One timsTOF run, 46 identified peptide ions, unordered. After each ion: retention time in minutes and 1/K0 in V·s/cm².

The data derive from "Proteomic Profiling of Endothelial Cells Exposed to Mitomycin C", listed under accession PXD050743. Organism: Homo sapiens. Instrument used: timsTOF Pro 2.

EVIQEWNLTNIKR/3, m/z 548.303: 34.3 min, 1/K0 0.822
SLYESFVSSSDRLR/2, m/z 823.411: 34.4 min, 1/K0 1.096
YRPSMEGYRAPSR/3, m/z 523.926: 11.6 min, 1/K0 0.840
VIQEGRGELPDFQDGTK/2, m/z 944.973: 23.9 min, 1/K0 1.119
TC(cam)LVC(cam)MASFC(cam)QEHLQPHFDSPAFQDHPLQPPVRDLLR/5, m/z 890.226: 52.3 min, 1/K0 1.083
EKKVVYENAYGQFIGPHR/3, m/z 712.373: 21.9 min, 1/K0 0.929
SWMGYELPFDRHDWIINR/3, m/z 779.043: 54.1 min, 1/K0 0.906
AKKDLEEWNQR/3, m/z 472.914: 9.9 min, 1/K0 0.768
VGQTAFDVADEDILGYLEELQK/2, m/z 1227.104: 62.8 min, 1/K0 1.287
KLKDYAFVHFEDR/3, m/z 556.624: 24.1 min, 1/K0 0.864
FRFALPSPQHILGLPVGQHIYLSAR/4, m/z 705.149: 55.9 min, 1/K0 1.003
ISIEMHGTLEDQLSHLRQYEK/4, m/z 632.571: 41.9 min, 1/K0 0.854
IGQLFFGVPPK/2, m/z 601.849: 47.7 min, 1/K0 0.959
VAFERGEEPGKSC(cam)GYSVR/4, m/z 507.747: 13.9 min, 1/K0 0.842
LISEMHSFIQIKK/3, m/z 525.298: 30.3 min, 1/K0 0.796
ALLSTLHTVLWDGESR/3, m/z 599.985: 49.9 min, 1/K0 0.823
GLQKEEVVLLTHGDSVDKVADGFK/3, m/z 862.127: 37.0 min, 1/K0 1.040
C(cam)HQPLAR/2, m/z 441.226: 6.3 min, 1/K0 0.800
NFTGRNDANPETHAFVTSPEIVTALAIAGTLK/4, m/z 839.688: 59.8 min, 1/K0 1.048
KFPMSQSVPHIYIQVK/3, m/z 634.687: 37.6 min, 1/K0 0.928
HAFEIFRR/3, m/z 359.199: 18.9 min, 1/K0 0.688
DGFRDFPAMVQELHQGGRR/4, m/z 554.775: 37.1 min, 1/K0 0.782
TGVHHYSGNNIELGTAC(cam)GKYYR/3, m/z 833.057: 16.3 min, 1/K0 1.019
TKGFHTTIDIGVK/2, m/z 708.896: 21.4 min, 1/K0 0.988
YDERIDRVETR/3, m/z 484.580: 10.2 min, 1/K0 0.763
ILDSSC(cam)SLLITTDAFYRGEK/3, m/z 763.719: 49.4 min, 1/K0 0.939
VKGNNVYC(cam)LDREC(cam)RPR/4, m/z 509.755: 10.4 min, 1/K0 0.769
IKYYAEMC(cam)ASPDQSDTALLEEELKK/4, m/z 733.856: 39.3 min, 1/K0 0.938
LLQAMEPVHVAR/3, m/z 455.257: 25.5 min, 1/K0 0.799
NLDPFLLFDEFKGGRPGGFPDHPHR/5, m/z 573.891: 55.5 min, 1/K0 0.873
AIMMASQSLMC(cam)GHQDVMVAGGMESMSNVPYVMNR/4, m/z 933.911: 53.9 min, 1/K0 1.095
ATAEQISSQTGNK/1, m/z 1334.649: 8.0 min, 1/K0 1.541
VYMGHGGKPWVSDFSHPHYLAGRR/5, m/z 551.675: 23.6 min, 1/K0 0.846
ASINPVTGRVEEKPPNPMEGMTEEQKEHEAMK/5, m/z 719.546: 26.0 min, 1/K0 0.952
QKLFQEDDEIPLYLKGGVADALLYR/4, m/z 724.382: 56.5 min, 1/K0 0.976
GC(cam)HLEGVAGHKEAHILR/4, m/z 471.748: 11.3 min, 1/K0 0.799
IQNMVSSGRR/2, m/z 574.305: 8.1 min, 1/K0 0.889
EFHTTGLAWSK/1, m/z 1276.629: 23.8 min, 1/K0 1.548
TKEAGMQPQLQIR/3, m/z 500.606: 19.2 min, 1/K0 0.791
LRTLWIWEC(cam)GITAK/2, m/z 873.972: 51.4 min, 1/K0 1.107
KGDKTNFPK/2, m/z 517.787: 6.3 min, 1/K0 0.859
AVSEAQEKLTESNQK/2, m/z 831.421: 9.2 min, 1/K0 1.074
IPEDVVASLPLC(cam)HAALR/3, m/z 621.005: 46.5 min, 1/K0 0.866
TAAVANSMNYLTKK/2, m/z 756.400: 20.6 min, 1/K0 1.071
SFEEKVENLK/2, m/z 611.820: 17.0 min, 1/K0 0.934
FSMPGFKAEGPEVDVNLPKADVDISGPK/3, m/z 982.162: 49.9 min, 1/K0 1.124